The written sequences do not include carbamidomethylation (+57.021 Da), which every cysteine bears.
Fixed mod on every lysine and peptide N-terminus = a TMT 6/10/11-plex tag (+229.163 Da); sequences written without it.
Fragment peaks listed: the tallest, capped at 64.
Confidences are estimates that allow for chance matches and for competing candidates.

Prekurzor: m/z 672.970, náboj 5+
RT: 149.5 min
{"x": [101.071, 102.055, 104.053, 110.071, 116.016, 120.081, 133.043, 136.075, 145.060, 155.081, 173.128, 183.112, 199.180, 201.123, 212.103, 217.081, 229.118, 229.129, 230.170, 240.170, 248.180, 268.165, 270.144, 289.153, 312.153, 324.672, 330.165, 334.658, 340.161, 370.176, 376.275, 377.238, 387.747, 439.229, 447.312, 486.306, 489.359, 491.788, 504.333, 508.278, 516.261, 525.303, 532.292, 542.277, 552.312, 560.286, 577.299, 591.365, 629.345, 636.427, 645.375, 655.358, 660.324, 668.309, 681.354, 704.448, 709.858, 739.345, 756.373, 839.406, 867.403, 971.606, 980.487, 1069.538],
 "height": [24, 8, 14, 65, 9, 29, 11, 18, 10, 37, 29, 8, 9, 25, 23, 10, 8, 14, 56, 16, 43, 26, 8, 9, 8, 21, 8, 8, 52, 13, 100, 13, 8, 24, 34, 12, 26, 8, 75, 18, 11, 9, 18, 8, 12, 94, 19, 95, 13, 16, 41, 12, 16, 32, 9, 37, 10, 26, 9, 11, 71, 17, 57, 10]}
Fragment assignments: y1 = 376.275; y2 = 447.312; y3 = 504.333; y4 = 591.365; y5 = 704.448; y8 = 971.606; y8++ = 486.306; b1 = 377.238; b2 = 508.278; b3 = 668.309; b4 = 739.345; b5 = 867.403; b6 = 980.487; a5 = 839.406; internal-PGI = 268.165; internal-LES-H2O = 312.153; internal-LES = 330.165; internal-PNQ = 340.161; internal-PNQV = 439.229; internal-PGILSG = 525.303; internal-PNQVL = 552.312; internal-PNQVLE = 681.354; immonium Q = 101.071; immonium E = 102.055; immonium M = 104.053; immonium F = 120.081; immonium C(cam) = 133.043; cleaved tag = 230.170
Top hit: FMCAQLPNQVLESISIIDTPGILSGAK
Certainty: 0.90
Competing matches: none
Monoisotopic mass: 3359.8239 Da | From protein: EH domain-containing protein 2 (Ehd2, Q8BH64) | Organism: Mus musculus | Observed mass: 3359.814 Da | Residues the ladder does not order: P7-T19, P20-I22

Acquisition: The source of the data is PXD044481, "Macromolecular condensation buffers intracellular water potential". The sample material stems from Mus musculus. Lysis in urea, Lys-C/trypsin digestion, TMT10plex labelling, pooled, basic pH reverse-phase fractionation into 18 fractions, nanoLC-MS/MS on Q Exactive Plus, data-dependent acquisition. The protein sample was treated with trypsin for digestion. The spectra were recorded with HCD fragmentation.